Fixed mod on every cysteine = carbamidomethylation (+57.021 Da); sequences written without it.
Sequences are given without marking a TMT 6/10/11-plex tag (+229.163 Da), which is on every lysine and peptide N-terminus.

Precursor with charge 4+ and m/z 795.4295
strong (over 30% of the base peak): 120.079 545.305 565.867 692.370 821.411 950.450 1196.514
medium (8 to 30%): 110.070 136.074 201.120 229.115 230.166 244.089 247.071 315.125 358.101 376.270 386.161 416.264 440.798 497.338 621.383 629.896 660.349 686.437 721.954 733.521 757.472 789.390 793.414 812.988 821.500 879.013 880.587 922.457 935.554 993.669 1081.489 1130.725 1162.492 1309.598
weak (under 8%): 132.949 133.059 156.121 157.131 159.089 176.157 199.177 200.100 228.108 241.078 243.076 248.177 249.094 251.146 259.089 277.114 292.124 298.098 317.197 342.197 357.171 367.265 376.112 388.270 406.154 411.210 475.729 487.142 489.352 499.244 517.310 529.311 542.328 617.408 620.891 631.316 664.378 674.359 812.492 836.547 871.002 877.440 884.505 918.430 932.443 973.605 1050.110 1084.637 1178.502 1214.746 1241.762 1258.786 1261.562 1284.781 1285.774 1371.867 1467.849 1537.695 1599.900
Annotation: 110.070 [imm H], 120.079 [imm F], 200.100 [QA internal], 201.120 [VE-CO internal], 229.115 [VE internal], 230.166 [whole tag], 241.078 [EE-H2O internal], 244.089 [DQ internal], 247.071 [MD internal], 251.146 [HL internal], 259.089 [EE internal], 277.114 [EF internal], 315.125 [DQA internal], 317.197 [b1], 342.197 [DIL internal], 357.171 [LDQ internal], 358.101 [EMD-H2O internal], 367.265 [y2^2+], 376.112 [EMD internal], 376.270 [y1], 386.161 [DQAA internal], 388.270 [a2], 406.154 [EFE internal], 416.264 [b2], 440.798 [y3^2+], 497.338 [y4^2+], 517.310 [a3], 545.305 [b3], 565.867 [y5^2+], 621.383 [y6-NH3^2+], 629.896 [y6^2+], 664.378 [a4], 674.359 [b4-H2O], 686.437 [y7^2+], 692.370 [b4], 721.954 [y8^2+], 733.521 [y2], 757.472 [y9^2+], 793.414 [a5], 812.988 [y10-NH3^2+], 821.411 [b5], 821.500 [y10^2+], 879.013 [y11^2+], 880.587 [y3], 922.457 [a6], 932.443 [b6-H2O], 935.554 [y12^2+], 950.450 [b6], 993.669 [y4], 1081.489 [b7], 1130.725 [y5], 1178.502 [b8-H2O], 1196.514 [b8], 1241.762 [y6-NH3], 1258.786 [y6], 1309.598 [b9], 1371.867 [y7], 1537.695 [b11]
Top hit: SVEFEEMDILDQAALQHLFKK, probability 99%
Modifications: only the fixed ones | Intensity explained: 84% | Backbone bonds with an ion: 20 of 20 | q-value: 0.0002 | From protein: UDP-glucose 4-epimerase (Gale, Q8R059) | Residues: 58-78 | Measured neutral mass: 3177.689 Da | Residues whose order the peaks leave open: none

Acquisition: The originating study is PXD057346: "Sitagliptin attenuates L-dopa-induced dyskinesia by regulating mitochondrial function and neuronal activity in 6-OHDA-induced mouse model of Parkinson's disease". Taxon: Mus musculus. Sample conditions: run type: fraction series; material: striatum; mixed conditions: vehicle + L-dopa and sitagliptin + L-dopa; fraction: fraction 11. The protease here was trypsin. Data were collected with HCD fragmentation on Orbitrap Exploris 240.